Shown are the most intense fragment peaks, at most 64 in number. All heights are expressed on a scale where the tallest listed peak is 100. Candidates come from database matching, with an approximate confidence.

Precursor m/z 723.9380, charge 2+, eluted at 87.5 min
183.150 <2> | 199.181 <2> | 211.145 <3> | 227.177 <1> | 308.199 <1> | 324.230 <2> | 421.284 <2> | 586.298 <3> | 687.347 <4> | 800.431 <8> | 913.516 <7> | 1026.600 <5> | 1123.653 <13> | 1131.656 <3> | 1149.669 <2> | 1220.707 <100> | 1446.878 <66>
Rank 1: LLPPLLLTPRAGDA
Confidence in the match: near certain
Mods: none
Theoretical neutral mass: 1445.8606 Da
Matched intensity: 98%
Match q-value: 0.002
Protein match: Prokineticin-2 (PROK2, Q9HC23)
Location: 14-27
Taxon: Homo sapiens
Order taken from the database: P9-A14
What each peak is: 183.15 (int. LP-CO); 199.18 (a2); 211.15 (int. LP); 227.18 (b2); 308.20 (int. LPP); 324.23 (b3); 421.28 (b4); 586.30 (y6); 687.35 (y7); 800.43 (y8); 913.52 (y9); 1026.60 (y10); 1123.65 (y11); 1220.71 (y12); 1446.88 (precursor)

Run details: The sample is from Homo sapiens. The sample: run type: fraction series; strain: SK-N-MC expressing HLA-A*02:01; material: cells; health: Ewing sarcoma; treatment: untreated; extract: HLA class I peptides (bb7.2 immunoprecipitation); fraction: 4. The samples were not digested with a protease. Measurements were performed with Orbitrap Fusion as the instrument.